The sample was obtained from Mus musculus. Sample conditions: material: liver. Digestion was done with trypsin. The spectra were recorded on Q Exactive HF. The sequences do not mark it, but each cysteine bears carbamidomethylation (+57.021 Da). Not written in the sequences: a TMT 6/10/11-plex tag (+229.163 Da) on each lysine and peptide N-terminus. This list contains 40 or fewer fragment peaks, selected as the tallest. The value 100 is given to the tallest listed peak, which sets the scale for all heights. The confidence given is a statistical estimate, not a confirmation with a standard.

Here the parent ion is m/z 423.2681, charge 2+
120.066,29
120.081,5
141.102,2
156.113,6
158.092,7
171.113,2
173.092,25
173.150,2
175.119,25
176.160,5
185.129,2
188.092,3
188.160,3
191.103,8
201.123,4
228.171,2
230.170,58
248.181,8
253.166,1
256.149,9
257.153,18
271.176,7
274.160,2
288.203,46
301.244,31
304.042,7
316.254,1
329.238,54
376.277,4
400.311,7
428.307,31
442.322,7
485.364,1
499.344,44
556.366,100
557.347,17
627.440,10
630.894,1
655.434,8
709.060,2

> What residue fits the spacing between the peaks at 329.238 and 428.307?
The two peaks differ by 99.069; this matches valine (V), residue mass 99.068.

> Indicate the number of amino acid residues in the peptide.
Peptide length = 7 residues.

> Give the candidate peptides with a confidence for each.
VVAGVAT
Estimated confidence: firm, 98%

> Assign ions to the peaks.
ion	m/z
y1	120.066
internal VA	171.113
y2-18	173.092
y2	191.103
intact tag	230.170
a1	301.244
b1	329.238
a2	400.311
b2	428.307
b3	499.344
b4	556.366
a5	627.440
b5	655.434

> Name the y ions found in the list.
y1 and y2.